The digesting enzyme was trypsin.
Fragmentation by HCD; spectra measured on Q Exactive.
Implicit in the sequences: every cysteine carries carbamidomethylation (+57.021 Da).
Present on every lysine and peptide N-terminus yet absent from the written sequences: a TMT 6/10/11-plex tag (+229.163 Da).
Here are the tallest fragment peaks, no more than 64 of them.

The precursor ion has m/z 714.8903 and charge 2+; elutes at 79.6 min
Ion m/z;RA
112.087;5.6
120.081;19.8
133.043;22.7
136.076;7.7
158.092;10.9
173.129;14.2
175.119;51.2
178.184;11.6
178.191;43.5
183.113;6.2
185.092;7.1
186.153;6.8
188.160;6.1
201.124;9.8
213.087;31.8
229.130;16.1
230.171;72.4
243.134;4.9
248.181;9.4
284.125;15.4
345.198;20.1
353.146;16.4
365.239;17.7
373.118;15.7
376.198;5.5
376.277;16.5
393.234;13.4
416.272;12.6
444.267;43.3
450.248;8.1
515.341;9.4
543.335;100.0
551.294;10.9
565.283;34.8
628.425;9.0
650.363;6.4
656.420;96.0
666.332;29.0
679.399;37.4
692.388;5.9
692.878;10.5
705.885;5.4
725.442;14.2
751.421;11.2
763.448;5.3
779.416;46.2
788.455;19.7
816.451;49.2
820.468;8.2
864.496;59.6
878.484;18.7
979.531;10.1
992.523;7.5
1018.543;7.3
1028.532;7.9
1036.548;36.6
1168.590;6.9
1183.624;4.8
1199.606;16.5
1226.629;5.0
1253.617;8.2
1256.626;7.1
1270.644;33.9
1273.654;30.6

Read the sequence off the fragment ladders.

In neutral form, the 2+ precursor at m/z 714.8903 has a mass of 1427.766 Da.

Starting from water plus a proton (19.018), the y series reads from the C-terminus:
y1 175.119: +156.101 = R
y? 551.294: +376.175 = an unresolved gap
y? 650.363: +99.069 = V
y? 763.448: +113.085 = L/I
y? 864.496: +101.048 = T
From the last y ion to the whole peptide (MH+): 564.28 = an unresolved gap

b series read N-terminus first; origin at a proton (1.007):
b1 393.234: +392.227 = Y with the terminal +229.16
b3 565.283: +172.049 = a gap, perhaps D + G
b4 666.332: +101.049 = T
b5 779.416: +113.084 = L/I
b6 878.484: +99.068 = V
b7 979.531: +101.047 = T
b8 1036.548: +57.017 = G
b9 1183.624: +147.076 = F
MH+ minus water minus the last b ion: 227.14 = a gap, perhaps A + R, or L/I + N, or Q + V

Across the two ladders, b 1183.624 to the complement of y 175.119: 71.04 = A

Partial sequence: Y[gap 172.049]TLVTGFAR. Each L may be isoleucine.

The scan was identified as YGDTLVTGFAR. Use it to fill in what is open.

172.049: GD, 172.048 by calculation
Peptide mass: 1427.761 Da (calculated).

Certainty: firm
Assigned peaks: 112.087 R-NH3 immonium, 120.081 F immonium, 136.076 Y immonium, 158.092 y1-NH3, 175.119 y1, 229.130 y2-NH3, 230.171 intact tag, 365.239 a1, 376.198 y3-NH3, 393.234 b1, 551.294 y5, 565.283 b3, 650.363 y6, 666.332 b4, 705.885 prec-H2O++, 751.421 a5, 763.448 y7, 779.416 b5, 864.496 y8, 878.484 b6, 979.531 b7, 1018.543 b8-H2O, 1036.548 b8, 1183.624 b9